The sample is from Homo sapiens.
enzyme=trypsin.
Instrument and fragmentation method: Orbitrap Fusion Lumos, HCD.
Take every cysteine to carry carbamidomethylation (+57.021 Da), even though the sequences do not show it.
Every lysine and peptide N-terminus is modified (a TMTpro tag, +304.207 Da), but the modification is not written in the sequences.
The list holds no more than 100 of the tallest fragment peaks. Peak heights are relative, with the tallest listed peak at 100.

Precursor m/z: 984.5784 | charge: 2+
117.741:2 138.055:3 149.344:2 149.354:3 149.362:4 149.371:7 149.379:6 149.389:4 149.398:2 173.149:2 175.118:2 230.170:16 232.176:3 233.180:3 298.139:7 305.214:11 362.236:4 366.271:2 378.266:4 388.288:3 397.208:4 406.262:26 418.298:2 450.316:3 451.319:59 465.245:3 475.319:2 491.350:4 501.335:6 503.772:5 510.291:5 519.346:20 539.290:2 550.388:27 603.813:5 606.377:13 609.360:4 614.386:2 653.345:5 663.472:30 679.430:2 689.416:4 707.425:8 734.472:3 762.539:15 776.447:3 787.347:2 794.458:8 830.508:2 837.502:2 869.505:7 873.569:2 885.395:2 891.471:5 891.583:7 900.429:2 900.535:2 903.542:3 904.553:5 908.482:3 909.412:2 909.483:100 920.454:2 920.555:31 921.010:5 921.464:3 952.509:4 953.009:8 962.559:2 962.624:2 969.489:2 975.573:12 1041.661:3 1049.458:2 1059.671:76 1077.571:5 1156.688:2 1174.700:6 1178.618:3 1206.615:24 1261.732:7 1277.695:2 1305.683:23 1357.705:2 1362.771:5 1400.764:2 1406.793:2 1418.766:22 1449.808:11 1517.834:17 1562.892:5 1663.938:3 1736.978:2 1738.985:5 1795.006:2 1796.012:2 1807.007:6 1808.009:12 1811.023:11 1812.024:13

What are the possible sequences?
TISTSDPAEVLVK
Chance of being right: 99%
Other contenders: n/a

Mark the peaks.
909.483  b6
1059.671  y7
451.319  y1
663.472  y3
550.388  y2
406.262  b1
1206.615  b9
1305.683  b10
1418.766  b11
519.346  b2
1517.834  b12
762.539  y4
606.377  b3
975.573  prec-H2O^2
1449.808  y11
305.214  whole tag
707.425  b4
794.458  b5
891.583  y5
298.139  int. PAE
1261.732  y9
501.335  b2-H2O
1174.700  y8
1077.571  b8
1562.892  y12
1362.771  y10
510.291  int. PAEVL
891.471  b6-H2O
609.360  int. PAEVLV
491.350  a2
689.416  b4-H2O
397.208  int. PAEV
378.266  a1
1178.618  a9
1041.661  y7-H2O
776.447  b5-H2O
1156.688  y8-H2O
1277.695  a10
962.624  y6
679.430  a4
873.569  y5-H2O
1400.764  b11-H2O

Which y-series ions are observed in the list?
y1, y2, y3, y4, y5, y6, y7, y8, y9, y10, y11 and y12.

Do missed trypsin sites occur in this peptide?
The peptide contains none.

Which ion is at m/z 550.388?
The peak at m/z 550.388 is y2: the last 2 residues (VK), charge 1+.

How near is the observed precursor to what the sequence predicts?
Theory gives m/z 984.5791; the error is then -0.7 ppm.